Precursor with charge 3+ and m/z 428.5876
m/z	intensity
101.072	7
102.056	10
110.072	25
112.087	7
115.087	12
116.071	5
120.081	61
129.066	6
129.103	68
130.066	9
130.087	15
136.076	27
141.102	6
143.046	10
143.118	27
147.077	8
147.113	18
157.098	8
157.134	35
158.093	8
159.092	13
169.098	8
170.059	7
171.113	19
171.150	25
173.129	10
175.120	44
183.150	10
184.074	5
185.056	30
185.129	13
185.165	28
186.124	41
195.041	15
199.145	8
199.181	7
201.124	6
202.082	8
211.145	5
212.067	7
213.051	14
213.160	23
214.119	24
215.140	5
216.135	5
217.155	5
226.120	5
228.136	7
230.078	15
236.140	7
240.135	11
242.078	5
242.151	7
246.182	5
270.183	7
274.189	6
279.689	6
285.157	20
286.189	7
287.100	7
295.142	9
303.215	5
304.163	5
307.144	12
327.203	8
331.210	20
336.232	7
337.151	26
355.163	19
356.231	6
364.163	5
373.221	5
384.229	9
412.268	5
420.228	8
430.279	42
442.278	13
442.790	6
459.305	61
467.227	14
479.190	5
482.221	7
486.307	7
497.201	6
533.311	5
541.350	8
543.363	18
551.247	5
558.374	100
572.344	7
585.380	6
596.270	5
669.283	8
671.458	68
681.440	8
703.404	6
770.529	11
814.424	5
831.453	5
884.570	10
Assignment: DNGLNVIVGVRK (firm)
Calculated mass: 1282.7357 Da; Explained intensity: 35%; Bonds covered: 9 of 11; Protein's organism: Neurospora crassa; Residues whose order the peaks leave open: D1-N2, G9-V10
Labelled peaks: y1 147.11 | y2 303.22 | y4 459.31 | y5 558.37 | y5^2+ 279.69 | y6 671.46 | y6^2+ 336.23 | y7 770.53 | y8 884.57 | y8^2+ 442.79 | b2 230.08 | b3 287.10 | y1-18 129.10 | y1-17 130.09 | y2-17 286.19 | y4-17 442.28 | y5-17 541.35 | b2-18 212.07 | b2-17 213.05 | b5-17 497.20 | b6-17 596.27 | a2 202.08 | int. IVG 270.18 | int. NGL 285.16 | int. LNV 327.20 | int. VGVR 412.27 | immonium R-17 112.09

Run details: The sample derives from Neurospora crassa. Sample conditions: strain: FGSC 2489; genotype: wild type; medium: Vogel's salts, pre-grown on 2% sucrose; treatment: D-xylose; dose: 2 mM; time: 2 minute. Digestion was done with trypsin. These spectra were measured on Q Exactive.